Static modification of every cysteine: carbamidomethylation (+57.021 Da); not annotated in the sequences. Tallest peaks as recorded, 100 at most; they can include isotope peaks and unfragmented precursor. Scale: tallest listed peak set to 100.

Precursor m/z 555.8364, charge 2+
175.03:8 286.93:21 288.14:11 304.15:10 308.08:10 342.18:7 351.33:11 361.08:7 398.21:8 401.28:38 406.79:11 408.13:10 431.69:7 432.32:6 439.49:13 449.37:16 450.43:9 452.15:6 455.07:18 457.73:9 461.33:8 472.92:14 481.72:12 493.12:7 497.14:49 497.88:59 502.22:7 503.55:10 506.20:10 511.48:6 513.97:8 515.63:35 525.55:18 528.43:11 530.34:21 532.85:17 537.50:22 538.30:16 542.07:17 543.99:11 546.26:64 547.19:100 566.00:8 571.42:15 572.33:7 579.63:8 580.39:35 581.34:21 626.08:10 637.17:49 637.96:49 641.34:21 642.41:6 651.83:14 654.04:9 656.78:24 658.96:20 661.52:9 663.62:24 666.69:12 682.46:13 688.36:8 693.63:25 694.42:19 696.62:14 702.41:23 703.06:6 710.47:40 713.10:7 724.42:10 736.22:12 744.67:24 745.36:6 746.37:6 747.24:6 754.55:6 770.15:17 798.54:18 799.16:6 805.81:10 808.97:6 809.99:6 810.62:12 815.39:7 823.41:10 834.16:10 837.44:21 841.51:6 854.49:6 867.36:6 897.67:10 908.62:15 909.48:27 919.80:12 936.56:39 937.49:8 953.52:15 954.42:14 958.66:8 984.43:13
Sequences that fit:
#1 VPVREELLR - 0.99
Modifications: none
Chemical formula: C49H87N15O14
Theoretical neutral mass: 1109.6557 Da
Error: +2.3 ppm
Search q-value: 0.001
Cleavage: one end was not made by the enzyme
Order not shown by the fragments: V1-V3, R4-E5
Ions assigned:
547.19  p-H2O²⁺
710.47  b6
936.56  b8
401.28  y3
641.34  y5-H2O
530.34  y4
823.41  b7
175.03  y1
937.49  b8 isotope
815.39  y6

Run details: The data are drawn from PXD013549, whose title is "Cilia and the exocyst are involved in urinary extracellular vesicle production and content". The sample comes from Canis lupus familiaris. Conditions of this sample: strain: MDCK; material: extracellular vesicles from conditioned medium; medium: MEM with 5% exosome-depleted FBS; extract: ultracentrifugation pellet, tryptic digest. Digest: trypsin. Spectra were acquired on LTQ Orbitrap Elite. MS2 resolution: low (0.5 m/z tolerance).